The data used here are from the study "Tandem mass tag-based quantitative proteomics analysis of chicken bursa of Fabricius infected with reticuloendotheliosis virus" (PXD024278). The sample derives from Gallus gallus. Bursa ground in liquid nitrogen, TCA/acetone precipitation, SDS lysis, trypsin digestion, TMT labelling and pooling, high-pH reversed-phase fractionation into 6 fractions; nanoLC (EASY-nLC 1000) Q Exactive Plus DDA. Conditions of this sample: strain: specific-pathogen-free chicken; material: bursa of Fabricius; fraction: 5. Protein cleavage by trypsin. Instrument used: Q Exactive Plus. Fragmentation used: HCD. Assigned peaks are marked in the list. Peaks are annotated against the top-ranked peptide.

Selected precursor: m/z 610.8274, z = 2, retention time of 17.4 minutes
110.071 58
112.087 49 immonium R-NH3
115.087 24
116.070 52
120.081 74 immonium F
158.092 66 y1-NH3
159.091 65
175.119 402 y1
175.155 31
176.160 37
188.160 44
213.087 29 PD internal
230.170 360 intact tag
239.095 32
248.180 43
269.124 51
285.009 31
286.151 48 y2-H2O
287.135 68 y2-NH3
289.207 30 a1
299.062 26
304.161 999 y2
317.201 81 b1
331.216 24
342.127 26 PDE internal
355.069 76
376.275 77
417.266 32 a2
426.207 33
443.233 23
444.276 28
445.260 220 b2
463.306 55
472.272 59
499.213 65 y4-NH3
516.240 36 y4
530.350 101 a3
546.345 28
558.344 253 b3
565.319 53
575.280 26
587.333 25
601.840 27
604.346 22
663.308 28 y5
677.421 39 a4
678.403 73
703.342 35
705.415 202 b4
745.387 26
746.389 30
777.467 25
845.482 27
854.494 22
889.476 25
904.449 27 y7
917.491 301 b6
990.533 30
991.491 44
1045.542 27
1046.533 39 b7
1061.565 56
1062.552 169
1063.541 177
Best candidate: (tmt)-SQIFPDER (prob. 0.99)
Precursor error: +0.2 ppm
Organism: Gallus gallus
Stretches of unproven order: P5-D6
Looks chimeric with: (tmt)-TYALVGPNR [z=2] - y4 443.233, b3 565.319, b4 678.403, b5 777.467